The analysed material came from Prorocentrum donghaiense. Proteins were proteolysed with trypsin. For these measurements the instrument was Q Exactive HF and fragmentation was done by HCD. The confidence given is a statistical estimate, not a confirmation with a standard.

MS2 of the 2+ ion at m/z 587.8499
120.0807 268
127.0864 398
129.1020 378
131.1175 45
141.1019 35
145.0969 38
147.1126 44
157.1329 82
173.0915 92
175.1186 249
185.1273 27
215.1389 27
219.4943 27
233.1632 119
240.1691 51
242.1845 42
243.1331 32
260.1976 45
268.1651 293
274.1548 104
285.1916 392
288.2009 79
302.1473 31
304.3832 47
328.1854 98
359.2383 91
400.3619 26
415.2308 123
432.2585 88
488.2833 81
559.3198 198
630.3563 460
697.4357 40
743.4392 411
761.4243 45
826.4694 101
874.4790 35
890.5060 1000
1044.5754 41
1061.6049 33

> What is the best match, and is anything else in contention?
- IK[Carbamyl]FLAAEALR	fairly high

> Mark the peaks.
F immonium = 120.0807; internal LA-CO = 157.1329; y1+ = 175.1186; internal LA = 185.1273; b2-NH3+ = 268.1651; b2+ = 285.1916; y2+ = 288.2009; y3+ = 359.2383; b3-NH3+ = 415.2308; b3+ = 432.2585; y4+ = 488.2833; y5+ = 559.3198; y6+ = 630.3563; y7+ = 743.4392; y8+ = 890.5060; y9-NH3+ = 1044.5754; y9+ = 1061.6049